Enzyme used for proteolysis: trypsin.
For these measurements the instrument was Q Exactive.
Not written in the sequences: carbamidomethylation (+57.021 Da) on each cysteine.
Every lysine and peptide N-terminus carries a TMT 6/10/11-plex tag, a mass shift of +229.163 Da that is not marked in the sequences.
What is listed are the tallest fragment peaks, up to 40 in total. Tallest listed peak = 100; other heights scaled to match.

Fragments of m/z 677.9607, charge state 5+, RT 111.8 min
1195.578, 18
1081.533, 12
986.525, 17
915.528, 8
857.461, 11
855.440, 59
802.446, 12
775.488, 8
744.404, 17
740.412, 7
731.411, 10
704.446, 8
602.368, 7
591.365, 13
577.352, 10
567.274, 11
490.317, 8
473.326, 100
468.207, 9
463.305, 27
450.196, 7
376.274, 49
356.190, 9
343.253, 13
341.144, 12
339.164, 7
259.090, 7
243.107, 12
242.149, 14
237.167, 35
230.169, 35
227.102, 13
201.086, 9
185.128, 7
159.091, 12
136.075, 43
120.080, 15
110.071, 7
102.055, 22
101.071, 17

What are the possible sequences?
IFSYDPENPPGSEVLQIQNILAEEPK (0.90)

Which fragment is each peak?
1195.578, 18 b8
1081.533, 12 b7
986.525, 17 unassigned
915.528, 8 y6
857.461, 11 unassigned
855.440, 59 b5
802.446, 12 y5
775.488, 8 unassigned
744.404, 17 unassigned
740.412, 7 b4
731.411, 10 y4
704.446, 8 unassigned
602.368, 7 y3
591.365, 13 unassigned
577.352, 10 b3
567.274, 11 int(PPGSEV)
490.317, 8 b2
473.326, 100 y2
468.207, 9 int(PPGSE)
463.305, 27 unassigned
450.196, 7 unassigned
376.274, 49 y1
356.190, 9 int(IQN)
343.253, 13 b1
341.144, 12 int(PEN)
339.164, 7 int(PPGS)
259.090, 7 int(EE)
243.107, 12 int(QN)
242.149, 14 int(LQ)
237.167, 35 y2 2+
230.169, 35 whole tag
227.102, 13 int(PE)
201.086, 9 int(AE)
185.128, 7 int(LA)
159.091, 12 unassigned
136.075, 43 imm(Y)
120.080, 15 imm(F)
110.071, 7 unassigned
102.055, 22 imm(E)
101.071, 17 imm(Q)
Probable second peptide in the scan: ITDQGLEYVAQEELLALQSK [z=4] - y2 463.305, y3 591.365, y4 704.446, b5 744.404, y5 775.488, b7 986.525